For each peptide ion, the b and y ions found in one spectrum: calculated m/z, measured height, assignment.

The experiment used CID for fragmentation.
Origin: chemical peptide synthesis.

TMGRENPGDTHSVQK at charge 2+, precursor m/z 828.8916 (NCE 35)
- 958.405,100 (b9)
- 699.378,67 (y6)
- 755.839,49 (b14++)
- 689.304,25 (b6)
- 968.480,21 (y9)
- 1382.612,18 (b13)
- 642.275,14 (b12++)
- 1196.511,14 (b11)
- 461.272,11 (y4)
- 691.810,10 (b13++)
- 1059.452,10 (b10)
- 598.331,9 (y5)
- 598.759,9 (b11++)
- 1082.522,7 (y10)
- 712.847,7 (y13++)
- 575.261,6 (b5)
- 778.368,6 (y14++)
- 1283.543,5 (b12)
- 446.218,4 (b4)
- 374.240,4 (y3)
- 786.356,3 (b7)
- 684.337,3 (y12++)
- 843.378,3 (b8)
- 814.405,2 (y7)
- 275.171,2 (y2)
- 1211.565,2 (y11)
- 871.427,1 (y8)
- 436.217,1 (y8++)
- 290.117,1 (b3)
- 606.286,1 (y11++)
- 422.193,1 (b8++)
- 1424.688,1 (y13)
- 407.706,1 (y7++)
- 484.743,1 (y9++)
- 1367.666,1 (y12)

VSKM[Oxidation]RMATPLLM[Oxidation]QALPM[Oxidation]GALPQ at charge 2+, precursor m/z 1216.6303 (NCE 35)
- 1095.069,100 (b20++)
- 1703.901,55 (b15)
- 729.360,40 (y7)
- 1143.596,23 (b21++)
- 921.464,17 (b8)
- 1038.527,17 (b19++)
- 1167.096,15 (y21++)
- 1511.796,12 (y14)
- 1188.575,11 (y11)
- 974.498,11 (b17++)
- 1131.601,11 (b10)
- 1244.685,11 (b11)
- 1590.816,10 (b14)
- 1123.580,10 (y20++)
- 842.444,8 (y8)
- 1391.721,6 (b12)
- 1612.844,5 (y15)
- 1059.533,5 (y19++)
- 1519.779,4 (b13)
- 820.417,4 (b7)
- 1041.540,3 (y10)
- 1301.659,3 (y12)
- 1018.517,3 (b9)
- 852.454,2 (b15++)
- 1003.009,2 (b18++)
- 795.912,2 (b14++)
- 913.481,1 (y9)
- 986.015,1 (y18++)
- 1947.989,1 (b17)
- 1800.953,1 (b16)
- 749.380,1 (b6)
- 696.364,1 (b12++)
- 357.213,1 (y3)
- 900.980,1 (b16++)
- 1414.743,1 (y13)
- 1683.881,1 (y16)
- 485.272,1 (y5)
- 462.238,1 (b4)
- 1971.022,1 (y18)
- 1814.921,1 (y17)
- 618.339,1 (b5)

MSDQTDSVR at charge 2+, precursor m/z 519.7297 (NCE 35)
- 820.380,100 (y7)
- 577.294,69 (y5)
- 907.412,66 (y8)
- 476.246,47 (y4)
- 705.353,34 (y6)
- 219.080,32 (b2)
- 361.219,30 (y3)
- 462.165,24 (b4)
- 454.209,19 (y8++)
- 175.119,17 (y1)
- 678.240,15 (b6)
- 563.213,15 (b5)
- 334.107,12 (b3)
- 410.693,12 (y7++)
- 864.340,11 (b8)
- 353.180,9 (y6++)
- 274.187,8 (y2)
- 765.272,5 (b7)
- 289.151,2 (y5++)

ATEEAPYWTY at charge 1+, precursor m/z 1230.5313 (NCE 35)
- 729.324,100 (y5)
- 948.410,84 (b8)
- 1049.457,56 (b9)
- 800.361,17 (y6)
- 762.330,14 (b7)
- 929.404,4 (y7)
- 1058.447,3 (y8)
- 469.208,3 (y3)
- 502.214,2 (b5)
- 431.177,2 (b4)
- 599.267,1 (b6)
- 632.271,1 (y4)
- 1159.494,1 (y9)

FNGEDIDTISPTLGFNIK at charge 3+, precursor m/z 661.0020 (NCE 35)
- 1005.452,100 (b9)
- 488.777,96 (y9++)
- 1092.484,87 (b10)
- 892.368,85 (b8)
- 578.330,76 (y5)
- 889.514,59 (y8)
- 445.261,59 (y8++)
- 860.444,49 (y16++)
- 262.119,46 (b2)
- 791.321,45 (b7)
- 676.294,40 (b6)
- 563.210,34 (b5)
- 976.546,34 (y9)
- 792.461,25 (y7)
- 448.183,21 (b4)
- 396.734,19 (y7++)
- 917.465,16 (y17++)
- 691.414,14 (y6)
- 709.898,13 (y13++)
- 545.319,13 (y10++)
- 767.412,12 (y14++)
- 521.308,11 (y4)
- 374.240,9 (y3)
- 261.158,9 (y4++)
- 319.140,7 (b3)
- 1089.630,6 (y10)
- 346.211,5 (y6++)
- 1189.537,4 (b11)
- 260.197,2 (y2)
- 1290.585,1 (b12)
- 1190.678,1 (y11)